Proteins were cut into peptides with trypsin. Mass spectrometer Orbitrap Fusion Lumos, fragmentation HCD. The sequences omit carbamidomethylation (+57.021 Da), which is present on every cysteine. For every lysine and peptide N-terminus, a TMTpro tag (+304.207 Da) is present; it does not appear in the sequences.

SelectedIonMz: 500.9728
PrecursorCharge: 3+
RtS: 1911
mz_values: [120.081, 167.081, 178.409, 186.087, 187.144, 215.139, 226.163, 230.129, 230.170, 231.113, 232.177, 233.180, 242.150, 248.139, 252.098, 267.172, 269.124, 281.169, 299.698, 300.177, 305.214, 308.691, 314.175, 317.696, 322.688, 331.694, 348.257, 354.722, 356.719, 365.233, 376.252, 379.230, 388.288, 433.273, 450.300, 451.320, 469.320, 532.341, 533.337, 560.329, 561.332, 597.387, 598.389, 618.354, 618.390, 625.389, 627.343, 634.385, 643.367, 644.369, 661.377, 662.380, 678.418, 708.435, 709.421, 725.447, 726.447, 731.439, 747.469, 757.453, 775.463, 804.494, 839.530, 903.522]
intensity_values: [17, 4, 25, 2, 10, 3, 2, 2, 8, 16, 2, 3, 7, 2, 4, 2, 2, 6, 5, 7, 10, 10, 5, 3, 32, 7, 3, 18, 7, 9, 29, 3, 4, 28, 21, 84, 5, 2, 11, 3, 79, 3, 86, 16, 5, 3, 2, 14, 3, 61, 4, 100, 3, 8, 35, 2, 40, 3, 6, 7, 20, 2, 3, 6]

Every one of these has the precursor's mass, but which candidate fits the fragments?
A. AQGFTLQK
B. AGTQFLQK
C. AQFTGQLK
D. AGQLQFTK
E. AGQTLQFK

E.

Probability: 99%
Identified fragments: imm(F) (120.081), internal GQ (186.087), internal TL-CO (187.144), internal TL (215.139), y1 2+ (226.163), internal LQ (242.150), y2 2+ (299.698), whole tag (305.214), a1 (348.257), b1 (376.252), b2 (433.273), y1 (451.320), a3 (533.337), b3 (561.332), y2 (598.389), a4 (634.385), b4-H2O (644.369), b4 (662.380), y3-H2O (708.435), y3-NH3 (709.421), y3 (726.447), a5 (747.469), b5-H2O (757.453), b5 (775.463), y4 (839.530), b6 (903.522)